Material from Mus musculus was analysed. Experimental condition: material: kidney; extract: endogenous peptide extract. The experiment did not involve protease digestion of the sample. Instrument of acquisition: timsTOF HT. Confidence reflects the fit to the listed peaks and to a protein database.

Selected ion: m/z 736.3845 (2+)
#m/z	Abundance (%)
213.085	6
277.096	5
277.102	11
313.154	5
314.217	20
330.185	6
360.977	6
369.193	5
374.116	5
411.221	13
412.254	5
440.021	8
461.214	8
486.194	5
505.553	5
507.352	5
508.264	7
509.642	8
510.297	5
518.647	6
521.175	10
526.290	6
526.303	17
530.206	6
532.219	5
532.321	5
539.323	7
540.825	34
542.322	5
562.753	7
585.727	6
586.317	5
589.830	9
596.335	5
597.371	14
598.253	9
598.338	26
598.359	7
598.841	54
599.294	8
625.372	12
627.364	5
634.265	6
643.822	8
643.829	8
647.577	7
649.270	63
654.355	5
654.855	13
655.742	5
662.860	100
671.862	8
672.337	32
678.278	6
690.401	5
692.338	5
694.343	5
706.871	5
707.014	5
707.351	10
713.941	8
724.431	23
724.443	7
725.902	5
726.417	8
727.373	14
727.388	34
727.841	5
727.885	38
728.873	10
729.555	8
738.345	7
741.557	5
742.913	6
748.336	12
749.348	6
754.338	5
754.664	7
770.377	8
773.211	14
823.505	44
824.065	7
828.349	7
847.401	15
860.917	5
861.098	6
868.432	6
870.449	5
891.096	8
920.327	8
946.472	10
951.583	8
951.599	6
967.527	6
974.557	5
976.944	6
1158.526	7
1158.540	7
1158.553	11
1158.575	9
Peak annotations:
internal PD: 213.085
y2: 277.102
b3: 314.217
y3-H2O: 374.116
internal PDVV: 411.221
b8 2+: 412.254
y4: 521.175
b5: 526.303
b10-NH3 2+: 532.321
b10 2+: 540.825
b11-NH3 2+: 589.830
a6: 597.371
b11 2+: 598.338
b6: 625.372
y11 2+: 643.829
y5: 649.270
b12-NH3 2+: 654.355
b12 2+: 662.860
y12 2+: 672.337
b7: 724.431
precursor-H2O 2+: 727.373
precursor-NH3 2+: 727.885
y6: 748.336
b8: 823.505
y7: 847.401
y8: 946.472
b9: 951.599
y10: 1158.553
Interpretation: KGKPDVVVKEDEE
Match probability: 0.99
Runners-up: none
PTMs: none
Precursor mass error: -1.5 ppm
Backbone bonds with an ion: 11 of 12
Taxon: Mus musculus
Neutral mass: 1470.754 Da
Residues the ladder does not order: P4-D5